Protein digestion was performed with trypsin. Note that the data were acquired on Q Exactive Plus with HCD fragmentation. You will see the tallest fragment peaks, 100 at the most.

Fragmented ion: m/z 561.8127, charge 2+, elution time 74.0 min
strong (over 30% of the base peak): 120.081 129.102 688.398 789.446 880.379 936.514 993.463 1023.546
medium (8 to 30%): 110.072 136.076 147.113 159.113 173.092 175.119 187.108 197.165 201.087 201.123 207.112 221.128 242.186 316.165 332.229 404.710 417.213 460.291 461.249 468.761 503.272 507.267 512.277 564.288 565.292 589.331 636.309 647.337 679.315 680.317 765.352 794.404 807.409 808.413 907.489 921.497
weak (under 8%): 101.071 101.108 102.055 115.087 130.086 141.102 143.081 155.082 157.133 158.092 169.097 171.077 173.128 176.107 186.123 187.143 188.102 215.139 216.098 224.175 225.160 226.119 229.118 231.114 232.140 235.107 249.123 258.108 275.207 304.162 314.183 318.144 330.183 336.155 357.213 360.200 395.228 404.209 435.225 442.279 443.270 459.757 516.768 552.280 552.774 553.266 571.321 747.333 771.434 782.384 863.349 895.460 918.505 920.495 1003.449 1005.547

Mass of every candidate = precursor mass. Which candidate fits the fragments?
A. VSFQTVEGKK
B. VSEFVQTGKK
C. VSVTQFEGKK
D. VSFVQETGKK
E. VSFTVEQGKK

Option E. Ion matches (b and y): 10 for A, 8 for B, 8 for C, 10 for D and 14 for E.

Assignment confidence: 0.99
Peak identities: 129.10 y1-H2O, 120.08 F immonium, 789.45 y7, 936.51 y8, 688.40 y6, 1023.55 y9, 589.33 y5, 159.11 a2, 187.11 b2, 512.28 y9++, 468.76 y8++, 147.11 y1, 460.29 y4, 316.17 b3-H2O, 332.23 y3, 417.21 b4-H2O, 503.27 y9-H2O++, 130.09 y1-NH3, 571.32 y5-H2O, 318.14 internal SFT-H2O, 395.23 y7++, 102.06 E immonium, 101.11 K immonium, 918.51 y8-H2O, 435.23 b4, 169.10 b2-H2O, 771.43 y7-H2O, 336.16 internal SFT, 314.18 internal QGK, 101.07 Q immonium, 459.76 y8-H2O++, 442.28 y4-H2O, 275.21 y2